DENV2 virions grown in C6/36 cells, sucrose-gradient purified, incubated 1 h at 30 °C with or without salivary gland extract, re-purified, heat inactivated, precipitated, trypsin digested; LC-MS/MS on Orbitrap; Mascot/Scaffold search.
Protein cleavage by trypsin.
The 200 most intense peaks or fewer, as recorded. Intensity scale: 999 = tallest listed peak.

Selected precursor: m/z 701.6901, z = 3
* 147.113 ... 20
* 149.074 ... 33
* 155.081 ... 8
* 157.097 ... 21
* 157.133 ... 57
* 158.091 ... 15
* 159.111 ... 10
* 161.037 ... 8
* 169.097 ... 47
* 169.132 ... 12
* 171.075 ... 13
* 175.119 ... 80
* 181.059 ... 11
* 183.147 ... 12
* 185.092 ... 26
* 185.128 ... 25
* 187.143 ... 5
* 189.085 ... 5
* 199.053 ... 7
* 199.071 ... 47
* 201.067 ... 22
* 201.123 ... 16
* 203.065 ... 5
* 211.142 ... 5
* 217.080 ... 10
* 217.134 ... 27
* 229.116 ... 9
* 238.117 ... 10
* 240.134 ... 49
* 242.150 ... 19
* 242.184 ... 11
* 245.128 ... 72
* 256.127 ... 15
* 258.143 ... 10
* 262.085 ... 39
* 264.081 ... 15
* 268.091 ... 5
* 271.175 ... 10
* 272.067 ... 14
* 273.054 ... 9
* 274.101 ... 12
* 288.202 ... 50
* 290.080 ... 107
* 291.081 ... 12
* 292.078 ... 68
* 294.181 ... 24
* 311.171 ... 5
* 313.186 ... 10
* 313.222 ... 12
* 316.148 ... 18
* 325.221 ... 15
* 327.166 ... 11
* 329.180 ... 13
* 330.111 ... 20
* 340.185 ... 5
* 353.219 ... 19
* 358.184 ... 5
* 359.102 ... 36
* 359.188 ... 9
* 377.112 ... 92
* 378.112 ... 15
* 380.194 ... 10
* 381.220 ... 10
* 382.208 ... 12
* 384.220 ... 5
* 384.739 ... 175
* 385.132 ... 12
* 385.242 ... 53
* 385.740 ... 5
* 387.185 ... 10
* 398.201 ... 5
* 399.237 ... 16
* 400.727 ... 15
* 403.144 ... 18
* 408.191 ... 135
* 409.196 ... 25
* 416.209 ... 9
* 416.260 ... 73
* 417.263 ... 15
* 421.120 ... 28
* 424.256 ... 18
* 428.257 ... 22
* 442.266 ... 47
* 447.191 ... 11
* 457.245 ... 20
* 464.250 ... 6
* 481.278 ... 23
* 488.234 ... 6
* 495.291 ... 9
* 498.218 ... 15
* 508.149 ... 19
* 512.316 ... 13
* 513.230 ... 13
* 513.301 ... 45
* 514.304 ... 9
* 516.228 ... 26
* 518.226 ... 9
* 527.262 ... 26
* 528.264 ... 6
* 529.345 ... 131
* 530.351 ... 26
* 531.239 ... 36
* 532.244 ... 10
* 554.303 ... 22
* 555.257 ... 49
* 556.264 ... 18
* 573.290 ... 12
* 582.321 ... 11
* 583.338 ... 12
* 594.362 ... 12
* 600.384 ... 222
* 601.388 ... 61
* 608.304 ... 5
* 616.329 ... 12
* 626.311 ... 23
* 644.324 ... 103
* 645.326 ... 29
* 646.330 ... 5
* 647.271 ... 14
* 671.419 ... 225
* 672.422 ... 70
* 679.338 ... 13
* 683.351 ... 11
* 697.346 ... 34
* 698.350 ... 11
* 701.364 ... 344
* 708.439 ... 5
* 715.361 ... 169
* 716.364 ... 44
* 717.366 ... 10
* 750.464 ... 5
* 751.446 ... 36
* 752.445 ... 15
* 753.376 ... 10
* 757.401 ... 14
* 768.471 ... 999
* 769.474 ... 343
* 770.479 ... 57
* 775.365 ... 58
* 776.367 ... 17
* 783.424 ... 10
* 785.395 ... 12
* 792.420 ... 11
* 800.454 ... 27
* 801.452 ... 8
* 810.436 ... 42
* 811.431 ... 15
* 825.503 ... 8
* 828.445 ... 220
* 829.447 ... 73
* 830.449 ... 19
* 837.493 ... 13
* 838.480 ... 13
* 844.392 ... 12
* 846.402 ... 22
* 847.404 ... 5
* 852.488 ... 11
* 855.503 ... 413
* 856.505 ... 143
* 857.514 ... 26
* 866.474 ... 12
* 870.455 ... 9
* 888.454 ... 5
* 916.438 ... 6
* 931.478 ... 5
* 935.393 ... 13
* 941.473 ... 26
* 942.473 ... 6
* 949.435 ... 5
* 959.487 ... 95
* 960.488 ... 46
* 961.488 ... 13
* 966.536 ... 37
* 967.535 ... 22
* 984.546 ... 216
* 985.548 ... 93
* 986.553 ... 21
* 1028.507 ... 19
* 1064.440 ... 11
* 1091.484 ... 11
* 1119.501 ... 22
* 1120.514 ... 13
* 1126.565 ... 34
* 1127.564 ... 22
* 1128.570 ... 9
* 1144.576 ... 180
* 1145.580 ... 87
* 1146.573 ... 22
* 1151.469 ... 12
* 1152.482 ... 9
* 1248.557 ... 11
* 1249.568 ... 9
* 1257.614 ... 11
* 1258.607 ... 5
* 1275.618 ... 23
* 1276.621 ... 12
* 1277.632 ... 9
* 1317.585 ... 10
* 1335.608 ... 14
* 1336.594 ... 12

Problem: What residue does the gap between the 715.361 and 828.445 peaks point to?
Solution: The peaks are 113.084 apart, matching leucine or isoleucine (L/I) with residue mass 113.084.

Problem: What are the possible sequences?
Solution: ALKEASDIMC[Carbamidomethyl]ESPAALQLR
How sure: 0.99
Other contenders: none close

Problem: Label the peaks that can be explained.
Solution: 157.097: int(SP-CO), 157.133: a2, 158.091: y1-NH3, 169.097: int(PA), 175.119: y1, 185.092: int(SP), 185.128: b2, 189.085: int(ES-CO), 199.071: int(ES-H2O), 201.123: int(DI-CO), 203.065: int(SD), 217.080: int(ES), 229.116: int(DI), 238.117: int(SPA-H2O), 240.134: int(PAA), 242.150: int(LQ), 242.184: int(LK), 256.127: int(SPA), 258.143: int(KE), 262.085: int(C[Carbamidomethyl]E-CO), 264.081: int(MC[Carbamidomethyl]-CO), 271.175: y2-NH3, 274.101: int(ASD), 288.202: y2, 290.080: int(C[Carbamidomethyl]E), 291.081: int(C[Carbamidomethyl]E) isotope, 292.078: int(MC[Carbamidomethyl]), 311.171: int(KEA-H2O), 313.186: int(ALQ), 313.222: b3, 316.148: int(SDI), 327.166: int(SPAA), 329.180: int(KEA), 353.219: int(PAAL), 358.184: b7^2, 359.102: int(C[Carbamidomethyl]ES-H2O), 377.112: int(C[Carbamidomethyl]ES), 378.112: int(C[Carbamidomethyl]ES) isotope, 384.739: y7^2, 385.242: y7^2 isotope, 385.740: y7^2 2nd isotope, 387.185: int(ASDI), 399.237: y3-NH3, 403.144: int(EASD), 416.260: y3, 417.263: y3 isotope, 421.120: int(MC[Carbamidomethyl]E), 424.256: b4-H2O, 428.257: y8^2, 442.266: b4, 447.191: int(SDIM), 481.278: int(PAALQ), 495.291: b5-H2O, 508.149: int(MC[Carbamidomethyl]ES), 512.316: y4-NH3, 513.301: b5, 514.304: b5 isotope, 529.345: y4, 530.351: y4 isotope, 582.321: b6-H2O, 594.362: int(PAALQL), 600.384: y5, 601.388: y5 isotope, 671.419: y6, 672.422: y6 isotope, 697.346: b7-H2O, 698.350: b7-H2O isotope, 715.361: b7, 716.364: b7 isotope, 717.366: b7 2nd isotope, 751.446: y7-NH3, 752.445: y7-NH3 isotope, 768.471: y7, 769.474: y7 isotope, 770.479: y7 2nd isotope, 800.454: a8, 801.452: a8 isotope, 810.436: b8-H2O, 828.445: b8, 829.447: b8 isotope, 830.449: b8 2nd isotope, 837.493: y8-H2O, 838.480: y8-NH3, 855.503: y8, 856.505: y8 isotope, 857.514: y8 2nd isotope, 941.473: b9-H2O, 942.473: b9-H2O isotope, 959.487: b9, 960.488: b9 isotope, 961.488: b9 2nd isotope, 966.536: y9-H2O, 967.535: y9-H2O isotope, 984.546: y9, 985.548: y9 isotope, 986.553: y9 2nd isotope, 1126.565: y10-H2O, 1127.564: y10-H2O isotope, 1128.570: y10-H2O 2nd isotope, 1144.576: y10, 1145.580: y10 isotope, 1248.557: b11, 1249.568: b11 isotope, 1257.614: y11-H2O, 1258.607: y11-H2O isotope, 1275.618: y11, 1276.621: y11 isotope, 1277.632: y11 2nd isotope, 1317.585: b12-H2O

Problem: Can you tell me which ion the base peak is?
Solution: The peak at m/z 768.471 belongs to y7, i.e. the last 7 residues (PAALQLR), charge 1+.